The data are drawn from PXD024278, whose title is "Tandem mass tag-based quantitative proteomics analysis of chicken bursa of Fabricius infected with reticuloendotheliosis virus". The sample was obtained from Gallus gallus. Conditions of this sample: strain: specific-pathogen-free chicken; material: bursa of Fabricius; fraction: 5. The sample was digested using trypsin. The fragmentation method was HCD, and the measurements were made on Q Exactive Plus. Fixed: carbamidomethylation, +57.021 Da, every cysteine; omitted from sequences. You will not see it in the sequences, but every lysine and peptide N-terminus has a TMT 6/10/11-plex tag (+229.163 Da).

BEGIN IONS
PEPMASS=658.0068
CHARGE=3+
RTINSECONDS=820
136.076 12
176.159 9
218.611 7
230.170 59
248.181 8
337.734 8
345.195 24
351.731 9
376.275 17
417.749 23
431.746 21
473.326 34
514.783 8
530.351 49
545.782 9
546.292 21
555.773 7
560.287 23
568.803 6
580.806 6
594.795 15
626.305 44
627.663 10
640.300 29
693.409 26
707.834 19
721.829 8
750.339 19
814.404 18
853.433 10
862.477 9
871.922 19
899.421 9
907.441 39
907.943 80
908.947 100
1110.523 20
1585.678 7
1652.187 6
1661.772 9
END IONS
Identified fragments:
* 376.28 = y1 +K
* 473.33 = y2 +P
* 530.35 = y3 +G
* 693.41 = y4 +Y
* 853.43 = y5 +C
* 1110.52 = y7 +PC
* 555.77 = y7^2
* 814.40 = y9^2 +KC
* 345.20 = b1 +D
* 351.73 = b2^2 +K
* 862.48 = b3 +C
* 431.75 = b3^2
* 560.29 = b5^2 +PC
* 640.30 = b6^2 +C
* 721.83 = b7^2 +Y
* 750.34 = b8^2 +G
* 136.08 = imm. Y
* 230.17 = whole tag
Interpretation: DKCPCCYGPK
Match confidence: near certain
Mods: only the fixed ones
Elemental formula: C76[13C]12H141N18[15N]3O23S3
Share of listed intensity explained: 46%
Bonds covered: 8 of 9
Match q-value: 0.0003
Protein match: Collagen alpha-3(VI) chain (COL6A3, P15989)
Neutral mass: 1970.999 Da